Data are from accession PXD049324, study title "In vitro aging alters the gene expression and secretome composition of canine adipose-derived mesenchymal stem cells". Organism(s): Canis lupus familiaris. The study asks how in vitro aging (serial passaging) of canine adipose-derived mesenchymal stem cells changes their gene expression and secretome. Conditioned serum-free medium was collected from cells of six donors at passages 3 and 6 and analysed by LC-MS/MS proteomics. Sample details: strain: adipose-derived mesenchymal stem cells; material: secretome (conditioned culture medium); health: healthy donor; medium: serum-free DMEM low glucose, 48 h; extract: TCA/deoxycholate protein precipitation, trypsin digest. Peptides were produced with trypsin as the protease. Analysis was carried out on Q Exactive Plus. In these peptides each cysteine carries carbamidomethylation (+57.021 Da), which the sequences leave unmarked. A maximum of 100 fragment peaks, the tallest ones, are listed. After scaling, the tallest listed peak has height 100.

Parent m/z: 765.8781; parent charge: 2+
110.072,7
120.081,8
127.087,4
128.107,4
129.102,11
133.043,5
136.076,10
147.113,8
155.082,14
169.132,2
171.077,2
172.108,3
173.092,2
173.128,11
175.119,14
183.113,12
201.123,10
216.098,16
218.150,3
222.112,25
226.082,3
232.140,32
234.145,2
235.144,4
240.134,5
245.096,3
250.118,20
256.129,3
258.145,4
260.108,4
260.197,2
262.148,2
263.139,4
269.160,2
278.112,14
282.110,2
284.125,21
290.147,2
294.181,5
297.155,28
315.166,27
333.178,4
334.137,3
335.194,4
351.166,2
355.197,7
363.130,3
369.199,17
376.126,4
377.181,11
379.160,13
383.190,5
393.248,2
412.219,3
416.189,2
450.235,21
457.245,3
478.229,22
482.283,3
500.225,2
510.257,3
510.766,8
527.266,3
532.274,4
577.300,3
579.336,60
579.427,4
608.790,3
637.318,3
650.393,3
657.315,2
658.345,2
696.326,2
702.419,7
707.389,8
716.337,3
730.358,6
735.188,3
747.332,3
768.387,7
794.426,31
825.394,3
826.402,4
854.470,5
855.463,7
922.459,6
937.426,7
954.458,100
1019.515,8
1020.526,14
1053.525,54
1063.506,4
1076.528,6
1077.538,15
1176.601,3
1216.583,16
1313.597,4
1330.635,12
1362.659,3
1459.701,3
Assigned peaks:
175.119	y(1) +R
232.140	y(2) +G
369.199	y(3) +H
482.283	y(4) +L
579.336	y(5) +P
707.389	y(6) +Q
794.426	y(7) +S
954.458	y(8) +C
1053.525	y(9) +V
527.266	y(9)^2
1216.583	y(10) +Y
1330.635	y(11) +N
716.337	y(12)^2 +T
201.123	b(2) +VT
315.166	b(3) +N
478.229	b(4) +Y
577.300	b(5) +V
937.426	y(8)-NH3
1313.597	y(11)-NH3
183.113	b(2)-H2O
297.155	b(3)-H2O
173.128	a(2)
450.235	a(4)
216.098	internal TN
235.144	internal YV-CO
250.118	internal NY-CO
260.108	internal VC
263.139	internal YV
278.112	internal NY
376.126	internal CSQ
377.181	internal NYV
379.160	internal TNY
110.072	immonium H
133.043	immonium C(cam)
136.076	immonium Y
Assignment: VTNYVCSQPLHGR - 0.99
Mods: only the fixed ones | Molecular formula: C65H103N21O20S | Calculated mass: 1529.7409 Da | Precursor mass error: +0.5 ppm